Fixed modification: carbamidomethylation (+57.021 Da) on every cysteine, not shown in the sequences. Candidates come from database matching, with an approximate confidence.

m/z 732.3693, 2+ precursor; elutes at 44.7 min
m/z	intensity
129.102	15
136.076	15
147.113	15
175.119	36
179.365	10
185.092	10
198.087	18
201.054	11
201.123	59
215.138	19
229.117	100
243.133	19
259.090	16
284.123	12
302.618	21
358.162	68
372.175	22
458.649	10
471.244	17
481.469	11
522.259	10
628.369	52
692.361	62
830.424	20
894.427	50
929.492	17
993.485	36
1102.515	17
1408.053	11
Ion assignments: y1-H2O at 129.102 | y1 at 147.113 | a2 at 201.123 | internal-EI-CO at 215.138 | b2 at 229.117 | internal-EI at 243.133 | internal-EE at 259.090 | b3 at 358.162 | internal-EEI at 372.175 | b4 at 471.244 | y6-CH4SO at 628.369 | y6 at 692.361 | y8-CH4SO at 830.424 | y8 at 894.427 | y9-CH4SO at 929.492 | y9 at 993.485
Assignment: VEEIVSDPTM(ox)SLK - 99%
Formula: C62H106N14O24S
Calculated monoisotopic mass: 1462.7225 Da
Mass error: +1.0 ppm
Bonds covered: 6 of 12
From protein: Endoplasmic reticulum chaperone BIP (ASPBRDRAFT_42852, A0A1L9UIM5)
Protein positions: 554-566
Measured neutral mass: 1462.724 Da
Order not fixed by the main ion series: V1-E2, S6-D7, P8-L12

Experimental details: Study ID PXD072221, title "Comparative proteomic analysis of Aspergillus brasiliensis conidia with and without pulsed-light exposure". Sample: Aspergillus brasiliensis CBS 101740. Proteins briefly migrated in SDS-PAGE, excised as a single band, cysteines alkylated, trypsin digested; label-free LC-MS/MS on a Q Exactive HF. Recorded for this sample: strain: CBS 101740; material: conidia; treatment: pulsed light; dose: 1.24 J/cm2. Proteins were proteolysed with trypsin. Spectrometer: Q Exactive HF.